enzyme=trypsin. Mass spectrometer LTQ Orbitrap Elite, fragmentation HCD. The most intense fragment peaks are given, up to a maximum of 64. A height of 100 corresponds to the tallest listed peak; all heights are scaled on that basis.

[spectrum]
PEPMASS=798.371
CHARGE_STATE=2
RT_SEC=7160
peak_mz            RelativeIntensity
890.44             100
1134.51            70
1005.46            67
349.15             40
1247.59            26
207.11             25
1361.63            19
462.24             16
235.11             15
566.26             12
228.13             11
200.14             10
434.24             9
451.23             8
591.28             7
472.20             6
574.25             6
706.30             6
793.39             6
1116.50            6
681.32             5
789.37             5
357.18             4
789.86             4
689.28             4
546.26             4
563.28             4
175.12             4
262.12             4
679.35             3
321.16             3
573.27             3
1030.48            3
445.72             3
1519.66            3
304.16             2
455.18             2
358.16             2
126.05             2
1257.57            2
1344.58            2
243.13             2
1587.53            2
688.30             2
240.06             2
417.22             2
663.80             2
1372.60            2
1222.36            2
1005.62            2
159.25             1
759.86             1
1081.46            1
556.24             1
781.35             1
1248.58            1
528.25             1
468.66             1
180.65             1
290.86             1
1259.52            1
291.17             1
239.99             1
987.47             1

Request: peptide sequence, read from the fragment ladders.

Precursor: m/z 798.371; charge: 2+; neutral mass: 1594.727 Da.

With water plus a proton (19.018) as the starting point, the y ladder from the C-terminus reads:
y1 175.12: +156.10 = R
y2 304.16: +129.04 = E
y3 451.23: +147.07 = F
y4 566.26: +115.03 = D
y5 679.35: +113.09 = L/I
y6 793.39: +114.04 = N
y7 890.44: +97.05 = P
y8 1005.46: +115.02 = D
y9 1134.51: +129.05 = E
y10 1247.59: +113.08 = L/I
y11 1361.63: +114.04 = N
MH+ minus the last y ion: 234.10 = possibly A + Y, or F + S, or H + P

b-ion ladder, read starting at the N-terminus, from a single proton (1.007):
b2 235.11: +234.10 = possibly A + Y, or F + S, or H + P
b3 349.15: +114.04 = N
b4 462.24: +113.09 = L/I
b5 591.28: +129.04 = E
b6 706.30: +115.02 = D
b ion 1030.48: +324.18 = an unread stretch

Partial sequence: (234.10 Da)NLEDPNLDFER. Any L could be I.

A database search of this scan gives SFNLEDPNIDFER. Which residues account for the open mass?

SF accounts for the 234.10 gap (calc. 234.100).
The whole peptide comes to 1594.726 Da, against 1594.727 measured.

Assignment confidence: confident, 99%
Peak assignments: y7 (890.44) | y9 (1134.51) | y8 (1005.46) | b3 (349.15) | y10 (1247.59) | a2 (207.11) | y11 (1361.63) | b4 (462.24) | b2 (235.11) | y4 (566.26) | internal NL (228.13) | internal NL-28 (200.14) | a4 (434.24) | y3 (451.23) | b5 (591.28) | internal NLED (472.20) | b5-17 (574.25) | b6 (706.30) | y6 (793.39) | y9-18 (1116.50) | y11^2 (681.32) | precursor-18^2 (789.37) | internal NLE (357.18) | precursor-17^2 (789.86) | b6-17 (689.28) | a5 (563.28) | y1 (175.12) | internal FN (262.12) | y5 (679.35) | a3 (321.16) | b5-18 (573.27) | b9 (1030.48) | y7^2 (445.72) | y2 (304.16) | internal LED (358.16) | internal LE (243.13) | b6-18 (688.30)